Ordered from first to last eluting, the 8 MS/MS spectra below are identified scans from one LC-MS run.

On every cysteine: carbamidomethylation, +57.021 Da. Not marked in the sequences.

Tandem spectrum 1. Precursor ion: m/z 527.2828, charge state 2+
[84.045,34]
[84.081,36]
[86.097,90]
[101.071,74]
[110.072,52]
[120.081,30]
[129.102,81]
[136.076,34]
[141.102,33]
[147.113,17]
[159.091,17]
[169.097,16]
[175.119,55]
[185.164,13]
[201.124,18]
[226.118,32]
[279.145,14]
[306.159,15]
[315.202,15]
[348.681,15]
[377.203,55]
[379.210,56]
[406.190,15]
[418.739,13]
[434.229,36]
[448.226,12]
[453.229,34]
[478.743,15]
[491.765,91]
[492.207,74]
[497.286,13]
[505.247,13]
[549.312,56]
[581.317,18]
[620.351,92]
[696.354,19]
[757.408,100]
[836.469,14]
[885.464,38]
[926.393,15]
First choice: APQHAAVGFR
Conf.: secure, 99%
Monoisotopic mass: 1052.5516 Da; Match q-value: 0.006
Fragment ions: 175.119 -> y1; 379.210 -> y3; 549.312 -> y5; 620.351 -> y6; 757.408 -> y7; 885.464 -> y8; 491.765 -> y9++; 169.097 -> b2; 505.247 -> b5; 279.145 -> b3-H2O; 141.102 -> a2; 226.118 -> internal-PQ; 84.045 -> imm(Q-NH3); 101.071 -> imm(Q); 110.072 -> imm(H); 120.081 -> imm(F)

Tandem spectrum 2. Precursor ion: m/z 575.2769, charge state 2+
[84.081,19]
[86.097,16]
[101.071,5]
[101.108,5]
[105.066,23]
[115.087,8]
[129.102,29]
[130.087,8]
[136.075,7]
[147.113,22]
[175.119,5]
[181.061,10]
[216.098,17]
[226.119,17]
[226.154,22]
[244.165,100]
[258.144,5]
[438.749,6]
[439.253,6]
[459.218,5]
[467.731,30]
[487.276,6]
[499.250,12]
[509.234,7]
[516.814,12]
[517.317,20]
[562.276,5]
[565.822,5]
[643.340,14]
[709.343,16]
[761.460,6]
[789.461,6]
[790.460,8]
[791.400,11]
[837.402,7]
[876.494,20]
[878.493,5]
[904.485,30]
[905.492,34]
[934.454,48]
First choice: SQPQFQQMR
Conf.: secure, 99%
Monoisotopic mass: 1148.5397 Da; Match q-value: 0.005
Fragment ions: 175.119 -> y1; 562.276 -> y4; 709.343 -> y5; 837.402 -> y6; 934.454 -> y7; 467.731 -> y7++; 216.098 -> b2; 459.218 -> y7-NH3++; 101.071 -> imm(Q)

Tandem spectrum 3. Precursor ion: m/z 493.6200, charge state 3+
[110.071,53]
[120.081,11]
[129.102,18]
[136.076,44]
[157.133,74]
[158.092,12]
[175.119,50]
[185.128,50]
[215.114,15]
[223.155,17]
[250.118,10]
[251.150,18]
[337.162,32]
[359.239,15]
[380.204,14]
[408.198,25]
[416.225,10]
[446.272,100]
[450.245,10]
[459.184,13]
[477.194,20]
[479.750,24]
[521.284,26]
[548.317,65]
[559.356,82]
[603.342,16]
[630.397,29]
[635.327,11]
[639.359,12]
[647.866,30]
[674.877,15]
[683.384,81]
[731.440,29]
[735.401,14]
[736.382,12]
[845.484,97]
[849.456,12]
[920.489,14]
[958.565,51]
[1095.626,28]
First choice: IAAQHLNTAISALR
Conf.: secure, 99%
Monoisotopic mass: 1477.8365 Da; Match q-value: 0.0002
Fragment ions: 175.119 -> y1; 359.239 -> y3; 446.272 -> y4; 559.356 -> y5; 630.397 -> y6; 731.440 -> y7; 845.484 -> y8; 958.565 -> y9; 1095.626 -> y10; 548.317 -> y10++; 647.866 -> y12++; 683.384 -> y13++; 185.128 -> b2; 521.284 -> b5; 849.456 -> b8; 920.489 -> b9; 158.092 -> y1-NH3; 603.342 -> y11-H2O++; 674.877 -> y13-NH3++; 416.225 -> b8-H2O++; 157.133 -> a2; 223.155 -> internal-HL-CO; 251.150 -> internal-HL; 337.162 -> internal-AQH; 408.198 -> internal-AAQH; 450.245 -> internal-AQHL; 110.071 -> imm(H)

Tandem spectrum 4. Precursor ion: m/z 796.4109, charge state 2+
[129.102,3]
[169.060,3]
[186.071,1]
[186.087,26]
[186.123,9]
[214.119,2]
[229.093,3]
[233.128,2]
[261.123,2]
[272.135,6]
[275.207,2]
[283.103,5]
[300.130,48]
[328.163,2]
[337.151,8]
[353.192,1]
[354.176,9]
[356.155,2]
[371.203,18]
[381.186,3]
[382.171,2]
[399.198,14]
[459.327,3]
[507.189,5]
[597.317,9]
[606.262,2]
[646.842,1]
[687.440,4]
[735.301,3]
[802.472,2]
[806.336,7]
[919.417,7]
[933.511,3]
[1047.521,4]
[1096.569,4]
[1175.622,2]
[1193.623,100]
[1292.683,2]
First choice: ANNVPYMDVEALKK
Conf.: probable, 95%
Monoisotopic mass: 1590.8076 Da; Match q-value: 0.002
Fragment ions: 275.207 -> y2; 459.327 -> y4; 687.440 -> y6; 802.472 -> y7; 933.511 -> y8; 1096.569 -> y9; 1193.623 -> y10; 597.317 -> y10++; 1292.683 -> y11; 646.842 -> y11++; 186.087 -> b2; 300.130 -> b3; 399.198 -> b4; 129.102 -> y1-H2O; 1175.622 -> y10-H2O; 169.060 -> b2-NH3; 283.103 -> b3-NH3; 381.186 -> b4-H2O; 382.171 -> b4-NH3; 272.135 -> a3; 371.203 -> a4; 186.123 -> internal-NV-CO; 214.119 -> internal-NV; 229.093 -> internal-NN; 233.128 -> internal-PY-CO; 261.123 -> internal-PY; 328.163 -> internal-NNV; 507.189 -> internal-PYMD; 606.262 -> internal-PYMDV; 735.301 -> internal-PYMDVE

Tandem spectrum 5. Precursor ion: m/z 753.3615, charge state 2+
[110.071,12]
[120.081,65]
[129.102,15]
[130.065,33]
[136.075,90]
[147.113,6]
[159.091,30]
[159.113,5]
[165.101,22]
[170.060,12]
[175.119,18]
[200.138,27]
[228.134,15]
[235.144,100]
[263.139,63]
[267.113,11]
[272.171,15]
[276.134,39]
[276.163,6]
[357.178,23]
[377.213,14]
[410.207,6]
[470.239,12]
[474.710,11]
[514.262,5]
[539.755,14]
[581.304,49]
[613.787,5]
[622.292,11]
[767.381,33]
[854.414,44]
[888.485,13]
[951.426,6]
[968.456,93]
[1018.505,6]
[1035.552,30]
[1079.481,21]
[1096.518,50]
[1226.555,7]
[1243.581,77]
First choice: YVFQNSWGFTTR
Conf.: secure, 99%
Monoisotopic mass: 1504.7099 Da; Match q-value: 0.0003
Fragment ions: 175.119 -> y1; 276.163 -> y2; 377.213 -> y3; 581.304 -> y5; 767.381 -> y6; 854.414 -> y7; 968.456 -> y8; 1096.518 -> y9; 1243.581 -> y10; 622.292 -> y10++; 263.139 -> b2; 410.207 -> b3; 951.426 -> y8-NH3; 1079.481 -> y9-NH3; 539.755 -> y9-H2O++; 1226.555 -> y10-NH3; 613.787 -> y10-NH3++; 235.144 -> a2; 276.134 -> internal-FQ; 120.081 -> imm(F); 136.075 -> imm(Y); 159.091 -> imm(W)

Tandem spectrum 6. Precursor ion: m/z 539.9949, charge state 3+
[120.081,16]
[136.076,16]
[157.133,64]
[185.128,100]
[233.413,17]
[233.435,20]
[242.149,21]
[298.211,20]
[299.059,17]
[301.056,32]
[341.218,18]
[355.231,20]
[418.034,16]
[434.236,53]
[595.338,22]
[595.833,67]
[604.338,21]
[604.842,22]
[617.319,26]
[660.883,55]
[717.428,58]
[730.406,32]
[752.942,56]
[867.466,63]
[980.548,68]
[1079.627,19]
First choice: IALLQVLHLEALER
Conf.: secure, 99%
Monoisotopic mass: 1616.9614 Da; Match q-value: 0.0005
Fragment ions: 617.319 -> y5; 730.406 -> y6; 867.466 -> y7; 434.236 -> y7++; 980.548 -> y8; 604.338 -> y10++; 660.883 -> y11++; 717.428 -> y12++; 752.942 -> y13++; 185.128 -> b2; 298.211 -> b3; 595.338 -> y10-H2O++; 595.833 -> y10-NH3++; 157.133 -> a2; 242.149 -> internal-LQ; 341.218 -> internal-LQV; 355.231 -> internal-LLQ; 604.842 -> y10++ iso1

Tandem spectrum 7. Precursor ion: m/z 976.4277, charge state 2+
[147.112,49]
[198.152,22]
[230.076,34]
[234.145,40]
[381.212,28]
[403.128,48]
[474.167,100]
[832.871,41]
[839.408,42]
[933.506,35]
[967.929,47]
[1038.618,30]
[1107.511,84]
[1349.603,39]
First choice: [Acetyl]-MDNAEEIMHSLEEFSK
Conf.: probable, 90%
Monoisotopic mass: 1950.8339 Da; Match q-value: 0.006
Fragment ions: 147.112 -> y1; 234.145 -> y2; 381.212 -> y3; 839.408 -> y7; 1107.511 -> y9; 403.128 -> b3; 474.167 -> b4; 230.076 -> internal-DN

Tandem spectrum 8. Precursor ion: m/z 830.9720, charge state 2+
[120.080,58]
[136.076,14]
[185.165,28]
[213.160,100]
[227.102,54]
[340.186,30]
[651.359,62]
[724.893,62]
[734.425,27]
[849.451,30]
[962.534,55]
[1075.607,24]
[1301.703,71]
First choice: LVFPEILDLNNFVK
Conf.: probable, 90%
Monoisotopic mass: 1659.9236 Da; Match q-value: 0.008
Fragment ions: 734.425 -> y6; 849.451 -> y7; 962.534 -> y8; 1075.607 -> y9; 1301.703 -> y11; 651.359 -> y11++; 724.893 -> y12++; 213.160 -> b2; 185.165 -> a2; 227.102 -> internal-PE; 340.186 -> internal-PEI; 120.080 -> imm(F)

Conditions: Salivary glands of four mature females per species dissected, sonicated in extraction buffer, centrifuged; reduced, alkylated, 2D Clean-Up Kit, in-solution trypsin digestion; nanoLC-ESI Q Exactive Plus, positive mode. Experimental condition: material: salivary glands (mature females); extract: soluble protein, trypsin digest. Protease for the digest: trypsin. Acquisition instrument: Q Exactive Plus.